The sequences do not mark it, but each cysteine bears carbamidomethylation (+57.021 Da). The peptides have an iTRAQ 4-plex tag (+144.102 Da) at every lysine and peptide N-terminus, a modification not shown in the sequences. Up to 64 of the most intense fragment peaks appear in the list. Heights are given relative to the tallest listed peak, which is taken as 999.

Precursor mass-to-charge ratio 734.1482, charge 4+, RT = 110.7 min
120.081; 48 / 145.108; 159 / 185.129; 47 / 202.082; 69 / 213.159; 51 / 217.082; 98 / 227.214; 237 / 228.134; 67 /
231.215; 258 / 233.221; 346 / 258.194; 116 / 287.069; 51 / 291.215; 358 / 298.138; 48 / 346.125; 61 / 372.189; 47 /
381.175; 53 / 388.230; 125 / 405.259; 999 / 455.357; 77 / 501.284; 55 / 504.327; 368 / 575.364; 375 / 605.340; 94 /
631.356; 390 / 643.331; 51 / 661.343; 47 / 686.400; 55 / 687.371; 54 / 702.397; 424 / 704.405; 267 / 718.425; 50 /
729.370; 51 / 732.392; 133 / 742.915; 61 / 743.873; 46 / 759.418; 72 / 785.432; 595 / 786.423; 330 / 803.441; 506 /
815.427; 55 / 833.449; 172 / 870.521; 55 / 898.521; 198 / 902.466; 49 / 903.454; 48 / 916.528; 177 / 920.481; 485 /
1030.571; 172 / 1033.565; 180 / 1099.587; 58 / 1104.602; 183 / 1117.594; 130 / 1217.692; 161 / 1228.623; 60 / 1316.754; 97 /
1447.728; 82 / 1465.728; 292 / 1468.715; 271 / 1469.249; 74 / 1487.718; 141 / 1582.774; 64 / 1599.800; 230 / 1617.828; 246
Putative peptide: LFPEATLNSEGSNIVLALSEEAVNK, probability 0.99
Modifications: only the fixed ones
Molecular formula: C124[13C]6H213N31[15N]2O43
Monoisotopic mass: 2932.5637 Da
Matched intensity: 73%
Bond coverage: 18 of 24
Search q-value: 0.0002
Taxon: Neisseria gonorrhoeae
Precursor neutral mass: 2932.564 Da
Residues the ladder does not order: P3-E4, E10-I14, V23-N24
Peaks accounted for:
291.215: y1
504.327: y3
575.364: y4
704.405: y5
833.449: y6
920.481: y7
1033.565: y8
1104.602: y9
1217.692: y10
1316.754: y11
258.194: b1
405.259: b2
631.356: b4
702.397: b5
803.441: b6
916.528: b7
1030.571: b8
1117.594: b9
1617.828: b14
388.230: y2-17
686.400: y5-18
902.466: y7-18
903.454: y7-17
785.432: b6-18
898.521: b7-18
1099.587: b9-18
1228.623: b10-18
1487.718: b13-17
1599.800: b14-18
185.129: int. LA
202.082: int. NS
213.159: int. IV
217.082: int. SE
228.134: int. LN
298.138: int. PEA
346.125: int. SEE
372.189: int. GSNI
120.081: Imm-F
145.108: whole tag

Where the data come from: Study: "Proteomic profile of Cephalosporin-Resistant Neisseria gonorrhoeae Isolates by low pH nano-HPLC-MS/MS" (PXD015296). The sample was prepared from Neisseria gonorrhoeae. The study compares the whole-cell proteomes of three extended-spectrum cephalosporin-resistant Neisseria gonorrhoeae clinical isolates with the susceptible reference strain ATCC 49226 to explore resistance mechanisms. All four strains were labelled with iTRAQ 4plex, mixed, and fractionated by high-pH reversed-phase chromatography before low-pH nano-LC-MS/MS. Digest: trypsin. Acquisition instrument: Q Exactive.